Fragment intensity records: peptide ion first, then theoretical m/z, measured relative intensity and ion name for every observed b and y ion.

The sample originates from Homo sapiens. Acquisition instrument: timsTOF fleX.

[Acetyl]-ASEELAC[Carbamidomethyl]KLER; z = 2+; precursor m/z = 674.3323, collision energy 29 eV
330.130	99	b(3)
417.246	100	y(3)
459.172	85	b(4)
545.341	61	y(4)
705.371	38	y(5)
776.408	56	y(6)
889.492	11	y(7)
1018.535	62	y(8)
1147.578	22	y(9)

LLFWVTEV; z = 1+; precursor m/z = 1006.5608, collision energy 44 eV
348.177	87	y(3)
447.245	80	y(4)
560.323	95	b(4)
633.324	67	y(5)
659.392	80	b(5)
760.439	89	b(6)
780.393	47	y(6)
889.482	100	b(7)

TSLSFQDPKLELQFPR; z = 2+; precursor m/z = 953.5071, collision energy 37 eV
272.172	58	y(2)
389.203	100	b(4)
536.271	92	b(5)
660.383	55	y(5)
664.330	17	b(6)
779.357	79	b(7)
1127.657	59	y(9)
1359.715	71	b(12)

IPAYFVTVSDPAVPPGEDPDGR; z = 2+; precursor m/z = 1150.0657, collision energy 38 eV
444.220	39	y(4)
592.313	28	b(5)
688.290	100	y(6)
939.417	88	y(9)
978.529	18	b(9)
1038.485	64	y(10)
1093.556	23	b(10)
1206.575	63	y(12)
1261.646	39	b(12)
1360.715	70	b(13)
1408.634	31	y(14)

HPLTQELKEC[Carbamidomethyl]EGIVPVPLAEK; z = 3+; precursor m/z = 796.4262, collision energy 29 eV
711.838	81	b(12)++
753.451	100	y(7)
852.519	45	y(8)
1022.624	90	y(10)
1077.080	76	y(19)++

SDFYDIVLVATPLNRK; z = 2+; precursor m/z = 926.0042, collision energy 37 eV
350.135	72	b(3)
513.198	39	b(4)
628.225	33	b(5)
728.441	100	y(6)
741.309	31	b(6)
799.478	35	y(7)
840.377	50	b(7)
898.547	38	y(8)
953.461	30	b(8)

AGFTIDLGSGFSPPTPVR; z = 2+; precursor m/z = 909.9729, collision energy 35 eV
371.240	97	y(3)
377.182	8	b(4)
472.288	89	y(4)
490.266	65	b(5)
569.341	62	y(5)
605.293	89	b(6)
666.393	92	y(6)
718.377	40	b(7)
753.425	61	y(7)
775.398	100	b(8)
862.430	34	b(9)
900.494	39	y(8)
919.452	33	b(10)
957.515	32	y(9)
1044.547	71	y(10)
1066.520	37	b(11)
1101.569	52	y(11)
1153.552	50	b(12)
1214.653	8	y(12)
1329.680	47	y(13)

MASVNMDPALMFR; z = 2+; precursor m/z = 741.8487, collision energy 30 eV
734.402	100	y(6)
749.296	20	b(7)
849.429	91	y(7)
980.469	16	y(8)
1094.512	50	y(9)

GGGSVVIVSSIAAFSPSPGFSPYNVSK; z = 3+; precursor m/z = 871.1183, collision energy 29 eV
457.241	87	b(6)
570.325	56	b(7)
640.320	100	y(12)++
669.393	43	b(8)
683.836	52	y(13)++
707.372	89	y(6)
756.425	53	b(9)
757.370	44	y(14)++
794.404	81	y(7)
971.981	51	y(19)++
1095.547	71	y(10)
1127.591	63	y(22)++
1245.684	26	b(14)
1279.632	26	y(12)

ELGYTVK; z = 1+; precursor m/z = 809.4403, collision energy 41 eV
246.181	62	y(2)
347.229	34	y(3)
510.292	22	y(4)
564.266	28	b(5)
567.314	100	y(5)
663.335	46	b(6)
680.398	33	y(6)

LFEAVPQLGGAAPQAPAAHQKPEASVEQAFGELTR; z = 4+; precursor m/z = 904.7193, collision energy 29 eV
261.160	20	b(2)
390.202	35	b(3)
461.239	22	b(4)
461.243	39	y(8)++
518.293	22	y(4)
560.308	100	b(5)
575.299	14	y(10)++
575.315	16	y(5)
722.383	20	y(6)
793.420	13	y(7)
898.503	18	b(8)
921.479	18	y(8)
999.506	14	y(18)++
1533.754	3	y(14)

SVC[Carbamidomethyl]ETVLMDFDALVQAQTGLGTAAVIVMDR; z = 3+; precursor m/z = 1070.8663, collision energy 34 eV
676.297	100	b(6)
874.482	51	y(8)
920.422	40	b(8)
975.529	56	y(9)
1032.551	69	y(10)
1303.704	41	y(13)

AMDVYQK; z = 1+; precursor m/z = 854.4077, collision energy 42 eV
417.180	100	b(4)
438.235	85	y(3)
537.303	89	y(4)
580.244	67	b(5)
652.330	56	y(5)
708.302	52	b(6)